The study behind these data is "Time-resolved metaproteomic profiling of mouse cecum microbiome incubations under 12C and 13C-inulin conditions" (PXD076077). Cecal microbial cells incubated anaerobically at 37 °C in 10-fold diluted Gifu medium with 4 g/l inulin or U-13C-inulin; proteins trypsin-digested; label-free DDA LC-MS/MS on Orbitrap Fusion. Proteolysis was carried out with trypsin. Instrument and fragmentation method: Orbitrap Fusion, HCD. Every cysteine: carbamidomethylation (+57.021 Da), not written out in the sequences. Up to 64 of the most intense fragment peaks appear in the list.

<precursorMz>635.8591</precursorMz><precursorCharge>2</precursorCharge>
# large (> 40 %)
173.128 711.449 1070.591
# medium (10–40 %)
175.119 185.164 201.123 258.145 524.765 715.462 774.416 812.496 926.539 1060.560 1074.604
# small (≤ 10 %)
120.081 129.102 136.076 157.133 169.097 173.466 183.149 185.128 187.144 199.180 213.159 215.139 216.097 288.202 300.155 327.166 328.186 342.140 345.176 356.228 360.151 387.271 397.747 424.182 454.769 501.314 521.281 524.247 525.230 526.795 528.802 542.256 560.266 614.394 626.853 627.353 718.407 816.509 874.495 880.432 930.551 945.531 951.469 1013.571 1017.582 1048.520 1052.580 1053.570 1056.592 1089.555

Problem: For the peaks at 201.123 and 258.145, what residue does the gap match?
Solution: Between the peaks lies a gap of 57.022, matching glycine (G), for which the residue mass is 57.021.

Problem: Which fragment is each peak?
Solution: y6 711.449, a2 173.128, y10 1070.591, b2 201.123, y7 812.496, y8 926.539, b3 258.145, y1 175.119, VI-CO internal 185.164, y2 288.202, y10-H2O(2+) 526.795, y9 1013.571, y10-NH3 1053.570, y4 501.314, GSNT internal 360.151, y5 614.394, VI internal 213.159, y10-H2O 1052.580, b6-H2O 542.256, NT internal 216.097, b4-H2O 327.166, y6(2+) 356.228, y7-H2O(2+) 397.747, b4 345.176, y3 387.271, y8-H2O(2+) 454.769, precursor-H2O(2+) isotope 627.353, precursor-H2O(2+) 626.853, b6 560.266

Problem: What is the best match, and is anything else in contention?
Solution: SLGSNTPINVIR
Confidence: very strong, 99%